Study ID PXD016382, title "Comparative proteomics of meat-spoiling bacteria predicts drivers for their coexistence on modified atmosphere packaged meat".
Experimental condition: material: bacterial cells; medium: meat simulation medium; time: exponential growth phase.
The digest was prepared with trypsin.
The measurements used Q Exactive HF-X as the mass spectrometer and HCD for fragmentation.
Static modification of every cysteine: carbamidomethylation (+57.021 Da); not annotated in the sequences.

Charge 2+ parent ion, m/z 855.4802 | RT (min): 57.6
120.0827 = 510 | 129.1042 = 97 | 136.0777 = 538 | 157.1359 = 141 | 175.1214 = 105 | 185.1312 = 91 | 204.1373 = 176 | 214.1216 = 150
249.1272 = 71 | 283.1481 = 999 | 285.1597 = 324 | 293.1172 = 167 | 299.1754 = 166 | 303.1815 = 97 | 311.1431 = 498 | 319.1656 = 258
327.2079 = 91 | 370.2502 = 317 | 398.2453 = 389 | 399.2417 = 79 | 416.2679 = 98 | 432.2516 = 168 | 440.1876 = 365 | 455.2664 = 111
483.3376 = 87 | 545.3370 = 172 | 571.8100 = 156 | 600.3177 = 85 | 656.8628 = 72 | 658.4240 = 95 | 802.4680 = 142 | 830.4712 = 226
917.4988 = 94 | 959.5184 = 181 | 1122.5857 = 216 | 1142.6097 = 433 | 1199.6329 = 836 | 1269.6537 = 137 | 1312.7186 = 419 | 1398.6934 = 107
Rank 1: AIGGVLGPQDSWLLQR (confidence 99%)
Modified residues: none
Chemical formula: C77H124N22O22
Calculated mass: 1708.9261 Da
Peptide ends: one end was not made by the enzyme
Ion assignments:
120.0827 = 510 none | 129.1042 = 97 none | 136.0777 = 538 none | 157.1359 = 141 a2 | 175.1214 = 105 y1 | 185.1312 = 91 b2 | 204.1373 = 176 none | 214.1216 = 150 internal-GGV
249.1272 = 71 none | 283.1481 = 999 none | 285.1597 = 324 none | 293.1172 = 167 none | 299.1754 = 166 b4 | 303.1815 = 97 y2 | 311.1431 = 498 none | 319.1656 = 258 none
327.2079 = 91 internal-IGGV | 370.2502 = 317 a5 | 398.2453 = 389 b5 | 399.2417 = 79 y3-NH3 | 416.2679 = 98 y3 | 432.2516 = 168 none | 440.1876 = 365 none | 455.2664 = 111 none
483.3376 = 87 none | 545.3370 = 172 none | 571.8100 = 156 y9²⁺ | 600.3177 = 85 y10²⁺ | 656.8628 = 72 y11²⁺ | 658.4240 = 95 none | 802.4680 = 142 y6 | 830.4712 = 226 none
917.4988 = 94 y7 | 959.5184 = 181 none | 1122.5857 = 216 none | 1142.6097 = 433 y9 | 1199.6329 = 836 y10 | 1269.6537 = 137 none | 1312.7186 = 419 y11 | 1398.6934 = 107 none